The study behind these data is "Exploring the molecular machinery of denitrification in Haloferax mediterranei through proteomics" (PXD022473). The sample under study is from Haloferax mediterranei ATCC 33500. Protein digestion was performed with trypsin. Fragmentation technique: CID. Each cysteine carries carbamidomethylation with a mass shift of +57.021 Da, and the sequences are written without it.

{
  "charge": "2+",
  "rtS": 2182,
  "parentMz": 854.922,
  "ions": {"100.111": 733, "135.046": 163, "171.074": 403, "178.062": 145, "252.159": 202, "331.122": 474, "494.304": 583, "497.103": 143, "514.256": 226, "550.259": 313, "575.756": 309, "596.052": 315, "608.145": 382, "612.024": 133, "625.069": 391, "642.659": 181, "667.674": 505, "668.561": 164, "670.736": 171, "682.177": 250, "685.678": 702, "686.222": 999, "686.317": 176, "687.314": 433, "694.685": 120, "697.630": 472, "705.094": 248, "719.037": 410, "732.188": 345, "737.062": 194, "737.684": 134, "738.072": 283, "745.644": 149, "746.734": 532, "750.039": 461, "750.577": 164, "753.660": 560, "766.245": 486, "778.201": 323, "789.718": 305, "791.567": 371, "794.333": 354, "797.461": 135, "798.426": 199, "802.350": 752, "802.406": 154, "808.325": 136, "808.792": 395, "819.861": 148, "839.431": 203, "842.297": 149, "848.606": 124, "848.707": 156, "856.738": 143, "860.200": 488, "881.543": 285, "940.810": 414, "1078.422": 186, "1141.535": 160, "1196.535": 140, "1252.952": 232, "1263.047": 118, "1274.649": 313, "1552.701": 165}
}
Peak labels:
ion	m/z
y14	1552.701
b4	514.256
b11	1141.535
b13^2	686.317
y4-H2O	550.259
Suggested sequence: REVEAGAIEADETYR
Match confidence: 90%
Modified residues: none; Calculated mass: 1707.8064 Da; Share of listed intensity explained: 5%; From protein: Deoxyribonuclease (HFX_0728, I3R2J1); Observed mass: 1707.829 Da